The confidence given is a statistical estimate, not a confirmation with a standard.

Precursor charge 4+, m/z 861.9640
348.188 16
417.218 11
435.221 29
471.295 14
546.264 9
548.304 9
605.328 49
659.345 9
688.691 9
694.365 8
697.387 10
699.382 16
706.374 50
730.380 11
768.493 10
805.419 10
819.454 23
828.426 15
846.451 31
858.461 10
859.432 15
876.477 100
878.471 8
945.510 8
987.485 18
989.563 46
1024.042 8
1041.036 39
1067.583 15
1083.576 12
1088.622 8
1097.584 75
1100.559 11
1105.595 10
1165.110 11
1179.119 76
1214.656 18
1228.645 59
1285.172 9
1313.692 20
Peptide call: MLGNLLRPPYERPELPTCLYVIGLTGISGSGK - 0.90
Formula: C155H254N40O44S2 | Error: -1.2 ppm | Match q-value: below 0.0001 | From protein: Bifunctional coenzyme A synthase (COASY, Q13057) | Protein positions: 340-371
Assignments:
| m/z | ion |
|---|---|
| 348.188 | y4 |
| 435.221 | y5 |
| 548.304 | y6 |
| 605.328 | y7 |
| 694.365 | b18+++ |
| 706.374 | y8 |
| 819.454 | y9 |
| 858.461 | y10-H2O |
| 876.477 | y10 |
| 945.510 | y19-H2O++ |
| 989.563 | y11 |
| 1041.036 | b18++ |
| 1067.583 | y30+++ |
| 1088.622 | y12 |
| 1097.584 | b19++ |
| 1179.119 | b20++ |
| 1228.645 | b21++ |
| 1285.172 | b22++ |
| 1313.692 | b23++ |
Probable second peptide in the scan: PSSLLGAAMPASTSAAALQEALENAGR, 3+, precursor 862.11. Ions: y4 417.218, y5 546.264, y6 659.345, b8 697.387, y7 730.380, b9 828.426, y8 859.432, y9 987.485

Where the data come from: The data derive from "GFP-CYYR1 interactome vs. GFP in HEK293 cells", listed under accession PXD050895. The biological source of the sample is Homo sapiens. Protein digestion was performed with trypsin. Measured on Q Exactive HF-X (HCD).